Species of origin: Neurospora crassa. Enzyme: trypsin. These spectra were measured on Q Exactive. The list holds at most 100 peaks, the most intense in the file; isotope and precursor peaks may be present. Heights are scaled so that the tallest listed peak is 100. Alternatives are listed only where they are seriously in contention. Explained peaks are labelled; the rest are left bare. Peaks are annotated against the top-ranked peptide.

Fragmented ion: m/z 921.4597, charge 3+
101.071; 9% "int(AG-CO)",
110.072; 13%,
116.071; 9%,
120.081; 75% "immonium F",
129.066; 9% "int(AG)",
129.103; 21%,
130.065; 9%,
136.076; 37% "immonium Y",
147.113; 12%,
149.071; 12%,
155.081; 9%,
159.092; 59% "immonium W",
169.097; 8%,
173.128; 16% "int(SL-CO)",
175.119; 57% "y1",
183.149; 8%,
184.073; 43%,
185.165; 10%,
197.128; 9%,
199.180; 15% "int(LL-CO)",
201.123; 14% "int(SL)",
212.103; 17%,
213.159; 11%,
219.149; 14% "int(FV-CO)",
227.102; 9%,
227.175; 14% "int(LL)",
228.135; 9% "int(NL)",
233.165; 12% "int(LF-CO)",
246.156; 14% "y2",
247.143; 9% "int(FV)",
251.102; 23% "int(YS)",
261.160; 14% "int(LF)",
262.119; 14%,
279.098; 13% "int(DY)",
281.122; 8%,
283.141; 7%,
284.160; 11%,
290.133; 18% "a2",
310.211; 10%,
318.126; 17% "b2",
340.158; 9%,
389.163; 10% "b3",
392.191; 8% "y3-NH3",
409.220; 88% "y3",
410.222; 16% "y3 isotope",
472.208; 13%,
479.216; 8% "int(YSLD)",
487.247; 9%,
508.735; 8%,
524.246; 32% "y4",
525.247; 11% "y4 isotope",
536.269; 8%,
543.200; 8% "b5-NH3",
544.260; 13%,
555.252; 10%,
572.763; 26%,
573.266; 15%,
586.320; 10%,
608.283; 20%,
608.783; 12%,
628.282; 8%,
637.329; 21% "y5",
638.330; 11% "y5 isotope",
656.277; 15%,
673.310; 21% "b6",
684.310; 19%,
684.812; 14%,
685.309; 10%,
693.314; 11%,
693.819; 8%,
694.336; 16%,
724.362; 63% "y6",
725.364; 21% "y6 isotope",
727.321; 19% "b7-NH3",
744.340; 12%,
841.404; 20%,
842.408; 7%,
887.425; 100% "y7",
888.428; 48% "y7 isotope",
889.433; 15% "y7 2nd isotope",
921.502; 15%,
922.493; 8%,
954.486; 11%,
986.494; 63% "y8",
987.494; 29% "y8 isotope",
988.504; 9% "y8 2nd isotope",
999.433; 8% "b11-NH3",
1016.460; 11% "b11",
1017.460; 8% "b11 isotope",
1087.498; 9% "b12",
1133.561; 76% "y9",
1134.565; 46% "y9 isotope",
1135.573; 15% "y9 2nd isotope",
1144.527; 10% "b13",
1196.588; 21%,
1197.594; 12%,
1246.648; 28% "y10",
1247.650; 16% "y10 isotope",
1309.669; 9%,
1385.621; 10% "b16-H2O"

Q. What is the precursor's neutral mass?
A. Using (m/z − 1.00728) × 3, the mass is 2761.357 Da.

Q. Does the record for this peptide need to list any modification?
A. No modifications to list.

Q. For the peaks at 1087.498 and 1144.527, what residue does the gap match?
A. The distance between the peaks is 57.029, which fits the residue mass of glycine (G), 57.021.

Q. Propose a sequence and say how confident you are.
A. WMAGNLASGGAAGATSLLFVYSLDYAR
Posterior probability: 0.99

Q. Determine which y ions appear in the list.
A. y1, y2, y3, y4, y5, y6, y7, y8, y9 and y10.